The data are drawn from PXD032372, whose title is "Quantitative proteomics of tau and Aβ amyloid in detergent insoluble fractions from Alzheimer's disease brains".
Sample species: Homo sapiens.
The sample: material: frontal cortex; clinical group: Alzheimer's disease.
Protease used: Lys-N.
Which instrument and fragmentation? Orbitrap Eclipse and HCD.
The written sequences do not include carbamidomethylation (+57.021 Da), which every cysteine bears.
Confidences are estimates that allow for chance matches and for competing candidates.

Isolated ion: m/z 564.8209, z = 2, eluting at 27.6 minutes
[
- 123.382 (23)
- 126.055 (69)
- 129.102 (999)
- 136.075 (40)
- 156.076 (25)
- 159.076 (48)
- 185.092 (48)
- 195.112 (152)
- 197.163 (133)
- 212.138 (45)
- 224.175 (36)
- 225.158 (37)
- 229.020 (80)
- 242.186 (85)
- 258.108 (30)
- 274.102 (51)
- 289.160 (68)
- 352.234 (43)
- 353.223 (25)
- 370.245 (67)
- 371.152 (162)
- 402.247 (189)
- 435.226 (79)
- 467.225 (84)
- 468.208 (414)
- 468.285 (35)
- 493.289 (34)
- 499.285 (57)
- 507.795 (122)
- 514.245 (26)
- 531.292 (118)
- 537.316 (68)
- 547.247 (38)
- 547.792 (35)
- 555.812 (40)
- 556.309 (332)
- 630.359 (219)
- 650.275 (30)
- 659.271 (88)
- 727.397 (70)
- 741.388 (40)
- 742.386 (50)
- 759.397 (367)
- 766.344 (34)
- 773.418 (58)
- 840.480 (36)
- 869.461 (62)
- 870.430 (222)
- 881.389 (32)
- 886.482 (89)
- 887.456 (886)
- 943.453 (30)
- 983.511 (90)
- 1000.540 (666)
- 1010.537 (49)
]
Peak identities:
mz,ion
289.160,y2 +RN
402.247,y3 +I
531.292,y4 +E
630.359,y5 +V
759.397,y6 +E
887.456,y7 +Q
1000.540,y8 +L
242.186,b2 +KL
370.245,b3 +Q
499.285,b4 +E
727.397,b6 +VE
840.480,b7 +I
741.388,y6-H2O
870.430,y7-NH3
435.226,y7-H2O^2
983.511,y8-NH3
224.175,b2-H2O
225.158,b2-NH3
352.234,b3-H2O
555.812,precursor-H2O^2
556.309,precursor-NH3^2
258.108,internal QE
Best candidate: KLQEVEIRN (prob. 99%)
Modifications: none; Elemental formula: C48H85N15O16; Precursor mass error: -2.3 ppm; Explained intensity: 54%; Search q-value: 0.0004; Taxon: Homo sapiens; Observed mass: 1127.627 Da